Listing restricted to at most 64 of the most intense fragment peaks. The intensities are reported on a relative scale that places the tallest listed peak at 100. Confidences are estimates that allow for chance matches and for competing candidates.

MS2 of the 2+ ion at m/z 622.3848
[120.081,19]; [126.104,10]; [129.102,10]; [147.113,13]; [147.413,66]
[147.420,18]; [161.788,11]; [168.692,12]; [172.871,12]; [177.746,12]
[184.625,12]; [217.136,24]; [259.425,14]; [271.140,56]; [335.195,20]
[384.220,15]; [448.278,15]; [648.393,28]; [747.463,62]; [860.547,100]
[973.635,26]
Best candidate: AAQLLVSLITSK - 0.99
Formula: C56H102N14O17 | Explained intensity: 62% | Cleavages seen: 7 of 11 | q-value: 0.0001 | Precursor neutral mass: 1242.755 Da | Stretches of unproven order: A1-Q3, S7-L8, T10-S11
Peak annotations: y8 = 860.547, y7 = 747.463, b3 = 271.140, y6 = 648.393, y9 = 973.635, y3 = 335.195, y4 = 448.278, b4 = 384.220, y1 = 147.113, y1-H2O = 129.102

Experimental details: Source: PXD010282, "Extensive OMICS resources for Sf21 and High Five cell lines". The study covers Spodoptera frugiperda and Trichoplusia ni. Sample conditions: strain: High Five; material: cells; extract: tryptic peptides, high pH reversed-phase prefractionated; method: MaxQuant Andromeda peak list, HCD FTMS. Enzyme used for proteolysis: trypsin. Processing: isotope clusters collapsed and converted to charge 1; other peaks left as measured.